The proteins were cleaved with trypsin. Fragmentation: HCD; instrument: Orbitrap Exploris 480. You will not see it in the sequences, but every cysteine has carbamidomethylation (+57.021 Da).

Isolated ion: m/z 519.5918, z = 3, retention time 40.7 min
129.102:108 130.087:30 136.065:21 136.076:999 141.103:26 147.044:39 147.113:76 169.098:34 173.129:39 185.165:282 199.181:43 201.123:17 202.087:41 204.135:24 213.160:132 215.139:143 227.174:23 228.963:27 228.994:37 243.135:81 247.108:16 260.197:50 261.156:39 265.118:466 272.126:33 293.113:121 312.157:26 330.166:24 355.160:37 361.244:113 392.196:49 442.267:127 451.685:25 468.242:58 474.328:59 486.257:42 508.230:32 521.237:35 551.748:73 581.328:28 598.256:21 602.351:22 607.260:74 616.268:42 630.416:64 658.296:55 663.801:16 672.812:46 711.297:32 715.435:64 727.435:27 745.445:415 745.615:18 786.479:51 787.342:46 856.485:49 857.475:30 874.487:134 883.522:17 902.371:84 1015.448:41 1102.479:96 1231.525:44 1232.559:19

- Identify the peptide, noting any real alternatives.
  VLLESLDEHEMGGK
Posterior probability: 0.99

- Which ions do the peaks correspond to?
  147.113 y1 | 204.135 y2 | 261.156 y3 | 392.196 y4 | 521.237 y5 | 658.296 y6 | 787.342 y7 | 902.371 y8 | 451.685 y8²⁺ | 1015.448 y9 | 508.230 y9²⁺ | 1102.479 y10 | 551.748 y10²⁺ | 1231.525 y11 | 616.268 y11²⁺ | 672.812 y12²⁺ | 213.160 b2 | 129.102 y1-H2O | 130.087 y1-NH3 | 607.260 y11-H2O²⁺ | 663.801 y12-H2O²⁺ | 185.165 a2 | 312.157 internal LES-H2O | 330.166 internal LES

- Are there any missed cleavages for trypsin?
  No.

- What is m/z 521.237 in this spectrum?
  The peak at m/z 521.237 is the ion y5, which here means the last 5 residues (EMGGK), charge 1+.

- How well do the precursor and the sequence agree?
  The mass error is -1.1 ppm, as the calculated m/z is 519.5923.